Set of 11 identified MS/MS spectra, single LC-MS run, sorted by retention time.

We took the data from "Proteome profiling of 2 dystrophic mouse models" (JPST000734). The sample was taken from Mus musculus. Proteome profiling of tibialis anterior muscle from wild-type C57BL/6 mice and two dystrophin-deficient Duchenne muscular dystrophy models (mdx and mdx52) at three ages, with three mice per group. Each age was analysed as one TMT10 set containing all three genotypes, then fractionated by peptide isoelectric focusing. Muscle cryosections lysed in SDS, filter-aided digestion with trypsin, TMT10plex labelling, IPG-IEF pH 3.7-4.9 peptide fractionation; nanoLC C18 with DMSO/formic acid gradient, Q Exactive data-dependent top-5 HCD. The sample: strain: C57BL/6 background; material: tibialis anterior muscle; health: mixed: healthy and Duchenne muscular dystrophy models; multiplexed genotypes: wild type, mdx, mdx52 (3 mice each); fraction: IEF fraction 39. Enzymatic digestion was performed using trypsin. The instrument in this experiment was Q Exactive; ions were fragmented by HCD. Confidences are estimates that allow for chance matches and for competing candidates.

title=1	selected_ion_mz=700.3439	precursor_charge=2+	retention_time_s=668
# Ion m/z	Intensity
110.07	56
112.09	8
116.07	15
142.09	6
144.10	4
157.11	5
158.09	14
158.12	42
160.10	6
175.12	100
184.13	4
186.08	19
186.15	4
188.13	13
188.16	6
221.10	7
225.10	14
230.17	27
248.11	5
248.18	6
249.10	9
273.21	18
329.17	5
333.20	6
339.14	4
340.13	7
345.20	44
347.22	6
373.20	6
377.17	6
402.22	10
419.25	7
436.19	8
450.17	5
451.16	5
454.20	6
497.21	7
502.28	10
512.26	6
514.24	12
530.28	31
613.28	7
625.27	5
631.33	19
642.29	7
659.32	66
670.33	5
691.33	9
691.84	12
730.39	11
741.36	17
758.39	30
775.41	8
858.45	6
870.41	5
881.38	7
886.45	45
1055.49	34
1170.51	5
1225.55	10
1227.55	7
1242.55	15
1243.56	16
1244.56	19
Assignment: [+229.1629]-DGQEVQHSDR
Match probability: 99%
Runners-up: none
PTMs: a TMT 6/10/11-plex tag on the N-terminus; Molecular formula: C53[13C]4H91N18[15N]O22; Monoisotopic mass: 1398.6691 Da; Backbone bonds with an ion: 8 of 9
Labelled peaks:
- 175.12: y(1)
- 377.17: y(3)
- 514.24: y(4)
- 642.29: y(5)
- 741.36: y(6)
- 870.41: y(7)
- 1055.49: y(9)
- 345.20: b(1)
- 402.22: b(2)
- 530.28: b(3)
- 659.32: b(4)
- 758.39: b(5)
- 886.45: b(6)
- 512.26: b(7)(2+)
- 613.28: b(9)(2+)
- 157.11: y(1)-H2O
- 158.09: y(1)-NH3
- 497.21: y(4)-NH3
- 625.27: y(5)-NH3
- 502.28: a(3)
- 631.33: a(4)
- 730.39: a(5)
- 858.45: a(6)
- 691.33: precursor-H2O(2+)
- 691.84: precursor-NH3(2+)
- 225.10: int. HS
- 340.13: int. HSD
- 110.07: H immonium
- 112.09: R-NH3 immonium
- 230.17: cleaved tag

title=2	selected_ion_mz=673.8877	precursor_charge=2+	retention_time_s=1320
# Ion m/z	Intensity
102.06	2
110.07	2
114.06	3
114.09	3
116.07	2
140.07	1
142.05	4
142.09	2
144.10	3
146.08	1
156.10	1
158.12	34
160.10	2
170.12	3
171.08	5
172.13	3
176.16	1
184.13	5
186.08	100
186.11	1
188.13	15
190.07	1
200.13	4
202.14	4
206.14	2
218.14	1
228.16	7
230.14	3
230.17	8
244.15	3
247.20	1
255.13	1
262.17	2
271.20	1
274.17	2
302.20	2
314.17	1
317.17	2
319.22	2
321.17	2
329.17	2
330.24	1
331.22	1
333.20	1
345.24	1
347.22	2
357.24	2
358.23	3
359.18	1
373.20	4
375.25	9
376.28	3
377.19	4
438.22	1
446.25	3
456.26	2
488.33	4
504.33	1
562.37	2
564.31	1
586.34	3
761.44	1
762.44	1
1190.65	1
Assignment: [+229.1629]-QIDEQQK[+229.1629]
Match probability: 90%
Runners-up: none
PTMs: a TMT 6/10/11-plex tag on the N-terminus and a TMT 6/10/11-plex tag on K7; Molecular formula: C52[13C]8H101N13[15N]2O19; Monoisotopic mass: 1345.7607 Da; Backbone bonds with an ion: 4 of 6
Labelled peaks:
- 376.28: y(1)
- 504.33: y(2)
- 761.44: y(4)
- 358.23: b(1)
- 586.34: b(3)
- 330.24: a(1)
- 102.06: E immonium
- 230.17: cleaved tag

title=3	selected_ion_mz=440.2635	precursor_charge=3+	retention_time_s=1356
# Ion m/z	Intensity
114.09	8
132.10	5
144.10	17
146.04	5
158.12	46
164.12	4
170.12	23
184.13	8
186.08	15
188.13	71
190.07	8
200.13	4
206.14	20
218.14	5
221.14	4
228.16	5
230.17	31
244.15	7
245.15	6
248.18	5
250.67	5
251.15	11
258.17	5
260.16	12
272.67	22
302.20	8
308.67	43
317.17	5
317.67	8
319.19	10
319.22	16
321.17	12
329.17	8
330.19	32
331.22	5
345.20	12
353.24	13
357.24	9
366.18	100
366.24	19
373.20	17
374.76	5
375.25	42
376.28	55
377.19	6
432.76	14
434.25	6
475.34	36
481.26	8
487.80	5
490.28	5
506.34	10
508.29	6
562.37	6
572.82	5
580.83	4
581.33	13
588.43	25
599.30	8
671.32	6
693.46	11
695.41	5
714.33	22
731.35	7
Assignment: [+229.1629]-DRDDIVK[+229.1629]
Match probability: 99%
Runners-up: none
PTMs: a TMT 6/10/11-plex tag on the N-terminus and a TMT 6/10/11-plex tag on K7; Molecular formula: C51[13C]8H101N13[15N]2O18; Monoisotopic mass: 1317.7658 Da; Backbone bonds with an ion: 6 of 6
Labelled peaks:
- 376.28: y(1)
- 475.34: y(2)
- 588.43: y(3)
- 487.80: y(6)(2+)
- 345.20: b(1)
- 251.15: b(2)(2+)
- 308.67: b(3)(2+)
- 731.35: b(4)
- 366.18: b(4)(2+)
- 599.30: b(3)-NH3
- 714.33: b(4)-NH3
- 230.17: cleaved tag

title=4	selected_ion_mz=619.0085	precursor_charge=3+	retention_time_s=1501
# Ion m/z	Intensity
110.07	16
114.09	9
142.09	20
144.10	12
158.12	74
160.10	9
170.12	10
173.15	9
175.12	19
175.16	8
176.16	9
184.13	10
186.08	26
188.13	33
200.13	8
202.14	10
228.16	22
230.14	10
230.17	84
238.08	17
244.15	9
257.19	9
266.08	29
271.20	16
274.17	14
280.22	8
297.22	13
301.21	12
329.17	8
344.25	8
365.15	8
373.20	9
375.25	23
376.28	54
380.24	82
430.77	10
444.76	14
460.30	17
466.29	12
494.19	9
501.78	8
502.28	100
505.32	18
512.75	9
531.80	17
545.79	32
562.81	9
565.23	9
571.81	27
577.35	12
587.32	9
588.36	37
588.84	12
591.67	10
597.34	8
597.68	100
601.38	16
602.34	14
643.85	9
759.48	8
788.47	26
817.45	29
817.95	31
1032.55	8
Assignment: [+229.1629]-K[+229.1629]GDEDSLM[+15.9949]EK[+229.1629]
Match probability: 99%
Runners-up: none
PTMs: a TMT 6/10/11-plex tag on the N-terminus, a TMT 6/10/11-plex tag on K1, oxidation on M8 and a TMT 6/10/11-plex tag on K10; Molecular formula: C70[13C]12H138N15[15N]3O27S; Monoisotopic mass: 1854.0013 Da; Backbone bonds with an ion: 7 of 9
Labelled peaks:
- 376.28: y(1)
- 505.32: y(2)
- 759.48: b(3)
- 380.24: b(3)(2+)
- 444.76: b(4)(2+)
- 502.28: b(5)(2+)
- 545.79: b(6)(2+)
- 602.34: b(7)(2+)
- 244.15: y(2)-H2O(2+)
- 588.36: y(3)-CH4SO
- 788.47: y(5)-CH4SO
- 1032.55: y(7)-CH4SO
- 597.68: precursor-CH4SO(3+)
- 230.17: cleaved tag

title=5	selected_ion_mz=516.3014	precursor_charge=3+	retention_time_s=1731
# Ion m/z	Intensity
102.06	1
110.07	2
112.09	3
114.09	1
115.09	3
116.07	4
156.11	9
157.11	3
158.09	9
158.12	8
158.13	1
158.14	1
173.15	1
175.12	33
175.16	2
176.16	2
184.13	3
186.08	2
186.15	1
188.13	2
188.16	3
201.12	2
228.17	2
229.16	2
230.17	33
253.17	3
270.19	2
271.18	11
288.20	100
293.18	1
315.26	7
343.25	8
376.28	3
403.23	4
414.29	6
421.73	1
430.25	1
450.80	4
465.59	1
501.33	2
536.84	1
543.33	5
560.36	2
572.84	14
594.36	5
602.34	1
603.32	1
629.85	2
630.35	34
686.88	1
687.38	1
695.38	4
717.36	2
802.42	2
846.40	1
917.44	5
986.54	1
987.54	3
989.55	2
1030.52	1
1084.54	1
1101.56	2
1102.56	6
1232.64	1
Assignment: [+229.1629]-IAEK[+229.1629]EDDLR
Match probability: 99%
Runners-up: none
PTMs: a TMT 6/10/11-plex tag on the N-terminus and a TMT 6/10/11-plex tag on K4; Molecular formula: C61[13C]8H117N15[15N]2O22; Monoisotopic mass: 1545.8768 Da; Backbone bonds with an ion: 7 of 8
Labelled peaks:
- 175.12: y(1)
- 288.20: y(2)
- 403.23: y(3)
- 343.25: b(1)
- 414.29: b(2)
- 543.33: b(3)
- 450.80: b(4)(2+)
- 572.84: b(6)(2+)
- 630.35: b(7)(2+)
- 157.11: y(1)-H2O
- 158.09: y(1)-NH3
- 270.19: y(2)-H2O
- 271.18: y(2)-NH3
- 986.54: y(6)-H2O
- 987.54: y(6)-NH3
- 315.26: a(1)
- 602.34: int. K[+229.1629]ED
- 717.36: int. K[+229.1629]EDD
- 102.06: E immonium
- 112.09: R-NH3 immonium
- 230.17: cleaved tag

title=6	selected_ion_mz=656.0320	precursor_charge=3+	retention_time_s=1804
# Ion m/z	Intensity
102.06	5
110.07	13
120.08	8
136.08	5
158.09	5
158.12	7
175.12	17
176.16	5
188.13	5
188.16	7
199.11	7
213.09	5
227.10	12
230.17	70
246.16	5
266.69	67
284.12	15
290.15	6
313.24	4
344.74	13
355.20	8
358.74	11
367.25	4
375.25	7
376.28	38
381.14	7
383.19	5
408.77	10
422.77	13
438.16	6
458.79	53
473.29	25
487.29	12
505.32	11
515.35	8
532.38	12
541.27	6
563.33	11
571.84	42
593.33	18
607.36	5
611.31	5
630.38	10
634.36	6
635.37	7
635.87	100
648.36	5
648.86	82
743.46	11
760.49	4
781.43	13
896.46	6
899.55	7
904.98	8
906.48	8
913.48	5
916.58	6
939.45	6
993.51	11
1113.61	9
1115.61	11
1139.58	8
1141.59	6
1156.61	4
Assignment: [+229.1629]-K[+229.1629]EQEPDFEEK[+229.1629]
Match probability: 99%
Runners-up: none
PTMs: a TMT 6/10/11-plex tag on the N-terminus, a TMT 6/10/11-plex tag on K1 and a TMT 6/10/11-plex tag on K10; Molecular formula: C79[13C]12H143N16[15N]3O28; Monoisotopic mass: 1965.0664 Da; Backbone bonds with an ion: 8 of 9
Labelled peaks:
- 376.28: y(1)
- 505.32: y(2)
- 634.36: y(3)
- 781.43: y(4)
- 896.46: y(5)
- 993.51: y(6)
- 358.74: b(2)(2+)
- 422.77: b(3)(2+)
- 487.29: b(4)(2+)
- 593.33: b(6)(2+)
- 102.06: E immonium
- 120.08: F immonium
- 230.17: cleaved tag

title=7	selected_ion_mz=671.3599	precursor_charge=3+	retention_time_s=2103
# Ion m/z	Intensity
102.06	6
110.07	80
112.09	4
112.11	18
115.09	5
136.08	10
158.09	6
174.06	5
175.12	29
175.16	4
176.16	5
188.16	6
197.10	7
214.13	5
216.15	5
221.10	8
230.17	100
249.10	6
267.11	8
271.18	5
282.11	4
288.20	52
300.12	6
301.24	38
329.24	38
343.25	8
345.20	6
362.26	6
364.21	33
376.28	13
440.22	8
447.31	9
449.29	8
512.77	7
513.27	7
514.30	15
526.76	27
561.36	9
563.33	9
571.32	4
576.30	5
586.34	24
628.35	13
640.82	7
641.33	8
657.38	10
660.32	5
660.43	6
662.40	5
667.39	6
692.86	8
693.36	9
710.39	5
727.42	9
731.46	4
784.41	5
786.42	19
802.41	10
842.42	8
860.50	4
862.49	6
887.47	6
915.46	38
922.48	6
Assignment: [+229.1629]-VPSDSSLGTPDGRPELR
Match probability: 90%
Runners-up: none
PTMs: a TMT 6/10/11-plex tag on the N-terminus; Molecular formula: C82[13C]4H143N24[15N]O30; Monoisotopic mass: 2011.0537 Da; Backbone bonds with an ion: 7 of 16
Labelled peaks:
- 175.12: y(1)
- 288.20: y(2)
- 514.30: y(4)
- 727.42: y(6)
- 364.21: y(6)(2+)
- 692.86: y(13)(2+)
- 842.42: y(16)(2+)
- 329.24: b(1)
- 628.35: b(4)
- 802.41: b(6)
- 158.09: y(1)-NH3
- 271.18: y(2)-NH3
- 710.39: y(6)-NH3
- 922.48: y(8)-NH3
- 784.41: b(6)-H2O
- 301.24: a(1)
- 282.11: int. PSD-H2O
- 300.12: int. PSD
- 440.22: int. GRPE
- 102.06: E immonium
- 112.09: R-NH3 immonium
- 230.17: cleaved tag
- 693.36: y(13)(2+) isotope

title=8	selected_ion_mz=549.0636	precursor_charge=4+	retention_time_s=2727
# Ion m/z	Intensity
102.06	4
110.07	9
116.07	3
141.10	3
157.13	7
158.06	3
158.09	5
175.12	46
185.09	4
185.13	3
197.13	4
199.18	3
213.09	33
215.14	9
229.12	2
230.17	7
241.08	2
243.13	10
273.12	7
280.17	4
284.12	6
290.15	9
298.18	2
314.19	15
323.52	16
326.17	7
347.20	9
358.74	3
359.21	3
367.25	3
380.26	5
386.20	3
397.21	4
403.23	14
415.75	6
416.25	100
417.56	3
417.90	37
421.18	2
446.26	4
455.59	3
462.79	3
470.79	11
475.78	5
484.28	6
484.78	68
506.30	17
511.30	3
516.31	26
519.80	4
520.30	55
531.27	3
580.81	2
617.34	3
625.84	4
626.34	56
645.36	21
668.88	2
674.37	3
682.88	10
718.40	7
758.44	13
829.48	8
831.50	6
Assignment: [+229.1629]-EK[+229.1629]DHAPDLALELIDR
Match probability: 99%
Runners-up: none
PTMs: a TMT 6/10/11-plex tag on the N-terminus and a TMT 6/10/11-plex tag on K2; Molecular formula: C91[13C]8H163N23[15N]2O30; Monoisotopic mass: 2192.2207 Da; Backbone bonds with an ion: 13 of 14
Labelled peaks:
- 175.12: y(1)
- 290.15: y(2)
- 403.23: y(3)
- 516.31: y(4)
- 645.36: y(5)
- 758.44: y(6)
- 829.48: y(7)
- 359.21: b(1)
- 358.74: b(2)(2+)
- 831.50: b(3)
- 416.25: b(3)(2+)
- 484.78: b(4)(2+)
- 323.52: b(4)(3+)
- 520.30: b(5)(2+)
- 347.20: b(5)(3+)
- 626.34: b(7)(2+)
- 417.90: b(7)(3+)
- 682.88: b(8)(2+)
- 455.59: b(8)(3+)
- 718.40: b(9)(2+)
- 158.09: y(1)-NH3
- 273.12: y(2)-NH3
- 386.20: y(3)-NH3
- 475.78: b(4)-H2O(2+)
- 511.30: b(5)-H2O(2+)
- 617.34: b(7)-H2O(2+)
- 674.37: b(8)-NH3(2+)
- 157.13: int. LA-CO
- 185.09: int. PD-CO
- 185.13: int. LA
- 213.09: int. PD
- 215.14: int. LE-CO
- 229.12: int. DL
- 243.13: int. LE
- 284.12: int. APD
- 326.17: int. PDL
- 397.21: int. APDL
- 421.18: int. DHAP
- 102.06: E immonium
- 110.07: H immonium
- 230.17: cleaved tag

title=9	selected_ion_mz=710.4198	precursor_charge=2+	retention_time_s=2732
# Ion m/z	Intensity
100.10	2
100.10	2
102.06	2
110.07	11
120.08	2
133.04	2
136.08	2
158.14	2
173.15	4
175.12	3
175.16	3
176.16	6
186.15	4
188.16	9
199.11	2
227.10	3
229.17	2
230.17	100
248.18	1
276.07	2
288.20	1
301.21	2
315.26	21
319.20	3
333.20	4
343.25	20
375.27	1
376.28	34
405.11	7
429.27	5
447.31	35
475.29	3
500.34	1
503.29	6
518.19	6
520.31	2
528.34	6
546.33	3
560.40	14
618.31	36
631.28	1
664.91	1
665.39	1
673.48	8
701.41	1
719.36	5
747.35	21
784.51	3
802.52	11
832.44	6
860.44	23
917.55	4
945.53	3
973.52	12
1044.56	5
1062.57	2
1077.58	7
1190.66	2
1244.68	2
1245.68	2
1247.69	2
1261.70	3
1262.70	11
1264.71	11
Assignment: [+229.1629]-IC[+57.0215]DELIAK[+229.1629]
Match probability: 99%
Runners-up: none
PTMs: a TMT 6/10/11-plex tag on the N-terminus, carbamidomethylation on C2 and a TMT 6/10/11-plex tag on K8; Molecular formula: C57[13C]8H112N12[15N]2O18S; Monoisotopic mass: 1418.8209 Da; Backbone bonds with an ion: 7 of 7
Labelled peaks:
- 376.28: y(1)
- 447.31: y(2)
- 560.40: y(3)
- 673.48: y(4)
- 802.52: y(5)
- 917.55: y(6)
- 1077.58: y(7)
- 343.25: b(1)
- 503.29: b(2)
- 618.31: b(3)
- 747.35: b(4)
- 860.44: b(5)
- 973.52: b(6)
- 1044.56: b(7)
- 784.51: y(5)-H2O
- 315.26: a(1)
- 475.29: a(2)
- 719.36: a(4)
- 832.44: a(5)
- 945.53: a(6)
- 701.41: precursor-H2O(2+)
- 276.07: int. C[+57.0215]D
- 405.11: int. C[+57.0215]DE
- 518.19: int. C[+57.0215]DEL
- 102.06: E immonium
- 133.04: C(cam) immonium
- 230.17: cleaved tag

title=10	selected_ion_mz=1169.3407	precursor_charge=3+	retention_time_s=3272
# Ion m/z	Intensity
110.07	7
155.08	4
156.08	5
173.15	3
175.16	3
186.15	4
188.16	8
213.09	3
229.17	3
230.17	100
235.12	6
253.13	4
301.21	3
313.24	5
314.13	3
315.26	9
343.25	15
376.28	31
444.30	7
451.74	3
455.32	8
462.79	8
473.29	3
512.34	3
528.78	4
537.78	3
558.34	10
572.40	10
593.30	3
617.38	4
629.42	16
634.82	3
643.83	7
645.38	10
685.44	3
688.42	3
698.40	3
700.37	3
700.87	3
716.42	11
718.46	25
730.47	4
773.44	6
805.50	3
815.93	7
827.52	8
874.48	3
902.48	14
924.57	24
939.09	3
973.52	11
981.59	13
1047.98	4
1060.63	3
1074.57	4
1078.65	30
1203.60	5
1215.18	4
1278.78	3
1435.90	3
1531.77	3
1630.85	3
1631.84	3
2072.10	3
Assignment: [+229.1629]-LTNSAGEATETLNVIVLDK[+229.1629]PGPPTGPVK[+229.1629]
Match probability: 99%
Runners-up: none
PTMs: a TMT 6/10/11-plex tag on the N-terminus, a TMT 6/10/11-plex tag on K19 and a TMT 6/10/11-plex tag on K28; Molecular formula: C148[13C]12H268N35[15N]3O48; Monoisotopic mass: 3505.0012 Da; Backbone bonds with an ion: 21 of 27
Labelled peaks:
- 376.28: y(1)
- 572.40: y(3)
- 629.42: y(4)
- 730.47: y(5)
- 827.52: y(6)
- 924.57: y(7)
- 462.79: y(7)(2+)
- 981.59: y(8)
- 1078.65: y(9)
- 1435.90: y(10)
- 718.46: y(10)(2+)
- 343.25: b(1)
- 444.30: b(2)
- 558.34: b(3)
- 645.38: b(4)
- 716.42: b(5)
- 773.44: b(6)
- 902.48: b(7)
- 973.52: b(8)
- 1074.57: b(9)
- 1203.60: b(10)
- 1531.77: b(13)
- 1630.85: b(14)
- 1060.63: y(9)-H2O
- 698.40: b(5)-H2O
- 315.26: a(1)
- 617.38: a(4)
- 688.42: a(5)
- 874.48: a(7)
- 155.08: int. PG
- 455.32: int. K[+229.1629]P
- 473.29: int. DK[+229.1629]
- 512.34: int. K[+229.1629]PG
- 685.44: int. VLDK[+229.1629]
- 230.17: cleaved tag
- 1631.84: b(14) isotope

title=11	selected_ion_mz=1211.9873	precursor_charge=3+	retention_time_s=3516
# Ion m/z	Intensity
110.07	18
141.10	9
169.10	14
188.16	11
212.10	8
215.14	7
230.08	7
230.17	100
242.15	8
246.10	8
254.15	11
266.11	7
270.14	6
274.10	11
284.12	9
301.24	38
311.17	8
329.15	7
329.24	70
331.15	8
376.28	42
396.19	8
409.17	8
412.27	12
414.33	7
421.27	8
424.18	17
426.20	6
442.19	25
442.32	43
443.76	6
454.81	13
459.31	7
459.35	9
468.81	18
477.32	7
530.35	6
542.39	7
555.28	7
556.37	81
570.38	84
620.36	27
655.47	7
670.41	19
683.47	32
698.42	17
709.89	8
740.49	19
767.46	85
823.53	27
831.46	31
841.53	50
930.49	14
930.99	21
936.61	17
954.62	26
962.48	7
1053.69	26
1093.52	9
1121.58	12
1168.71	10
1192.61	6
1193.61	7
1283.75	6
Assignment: [+229.1629]-VIQLGTLVDNLTVDPATGDILAGC[+57.0215]HPNPM[+15.9949]K[+229.1629]
Match probability: 90%
Runners-up: none
PTMs: a TMT 6/10/11-plex tag on the N-terminus, carbamidomethylation on C24, oxidation on M29 and a TMT 6/10/11-plex tag on K30; Molecular formula: C153[13C]8H267N39[15N]2O49S2; Monoisotopic mass: 3632.9312 Da; Backbone bonds with an ion: 13 of 29
Labelled peaks:
- 376.28: y(1)
- 620.36: y(3)
- 831.46: y(5)
- 962.48: y(16)(2+)
- 329.24: b(1)
- 442.32: b(2)
- 570.38: b(3)
- 683.47: b(4)
- 740.49: b(5)
- 841.53: b(6)
- 954.62: b(7)
- 1053.69: b(8)
- 1168.71: b(9)
- 459.31: y(2)-CH4SO
- 556.37: y(3)-CH4SO
- 670.41: y(4)-CH4SO
- 767.46: y(5)-CH4SO
- 1121.58: y(8)-CH4SO
- 1192.61: y(9)-CH4SO
- 930.49: y(16)-CH4SO(2+)
- 823.53: b(6)-H2O
- 936.61: b(7)-H2O
- 301.24: a(1)
- 414.33: a(2)
- 542.39: a(3)
- 655.47: a(4)
- 141.10: int. PA-CO
- 169.10: int. PA
- 212.10: int. PN
- 215.14: int. TL
- 230.08: int. DN
- 242.15: int. IQ
- 270.14: int. PAT
- 274.10: int. TGD
- 284.12: int. DPA
- 329.15: int. VDN
- 442.19: int. PATGD
- 555.28: int. PATGDI
- 110.07: H immonium
- 230.17: cleaved tag
- 930.99: y(16)-CH4SO(2+) isotope
- 1193.61: y(9)-CH4SO isotope